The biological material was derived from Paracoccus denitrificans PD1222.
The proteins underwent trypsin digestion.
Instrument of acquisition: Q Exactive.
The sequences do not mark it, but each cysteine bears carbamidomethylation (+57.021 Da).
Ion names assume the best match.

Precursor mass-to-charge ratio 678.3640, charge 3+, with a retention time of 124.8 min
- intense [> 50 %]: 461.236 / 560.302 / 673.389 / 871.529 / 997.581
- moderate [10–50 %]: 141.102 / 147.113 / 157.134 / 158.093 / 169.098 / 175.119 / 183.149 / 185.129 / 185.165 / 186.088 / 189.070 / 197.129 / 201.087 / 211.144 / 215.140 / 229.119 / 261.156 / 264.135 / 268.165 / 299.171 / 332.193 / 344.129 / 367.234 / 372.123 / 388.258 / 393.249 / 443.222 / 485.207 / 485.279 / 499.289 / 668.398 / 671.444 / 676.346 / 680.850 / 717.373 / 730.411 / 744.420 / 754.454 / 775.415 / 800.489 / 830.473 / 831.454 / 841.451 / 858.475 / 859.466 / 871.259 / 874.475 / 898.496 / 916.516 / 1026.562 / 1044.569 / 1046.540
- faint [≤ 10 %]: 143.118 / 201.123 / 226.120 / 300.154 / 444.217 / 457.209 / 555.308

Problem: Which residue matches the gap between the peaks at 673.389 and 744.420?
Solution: Observed difference: 71.031. Matching residue: alanine (A). Residue mass: 71.037.

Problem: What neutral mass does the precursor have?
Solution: First m/z − 1.00728, then × 3: 2032.070 Da.

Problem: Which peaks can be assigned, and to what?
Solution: 147.113 -> y1, 261.156 -> y2, 332.193 -> y3, 461.236 -> y4, 560.302 -> y5, 673.389 -> y6, 744.420 -> y7, 858.475 -> y8, 1046.540 -> y10, 211.144 -> b2, 668.398 -> b7, 916.516 -> b9, 1044.569 -> b11, 443.222 -> y4-H2O, 841.451 -> y8-NH3, 393.249 -> b4-H2O, 898.496 -> b9-H2O, 1026.562 -> b11-H2O, 183.149 -> a2, 157.134 -> int AL-CO, 158.093 -> int NA-CO, 185.129 -> int AL, 186.088 -> int NA, 189.070 -> int GM, 201.087 -> int EA, 201.123 -> int LS, 229.119 -> int VE, 299.171 -> int NAL, 300.154 -> int VEA

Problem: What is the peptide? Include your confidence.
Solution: LPLSLSGFTAGMNALVEANK
P(correct): 0.99

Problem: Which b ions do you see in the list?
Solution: b2, b7, b9 and b11.

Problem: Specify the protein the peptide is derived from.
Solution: Invasion associated locus B family protein (Pden_1381, A1B1T8), residues 225 to 244.

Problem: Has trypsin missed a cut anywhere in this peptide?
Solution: No missed cleavages.